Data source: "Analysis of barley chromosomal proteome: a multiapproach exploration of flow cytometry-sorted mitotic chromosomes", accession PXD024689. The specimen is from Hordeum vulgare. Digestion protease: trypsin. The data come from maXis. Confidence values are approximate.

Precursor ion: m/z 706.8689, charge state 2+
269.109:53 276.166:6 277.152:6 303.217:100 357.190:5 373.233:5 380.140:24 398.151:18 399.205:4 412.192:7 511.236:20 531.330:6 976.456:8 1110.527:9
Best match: HMEIIEEIDKR, 99%
Calculated mass: 1411.7129 Da | Matched intensity: 85% | Neutral mass: 1411.723 Da
Fragment matches:
- b2, 269.11
- y2, 303.22
- b3-H2O, 380.14
- b3, 398.15
- b4, 511.24
- y4, 531.33
- b9, 1110.53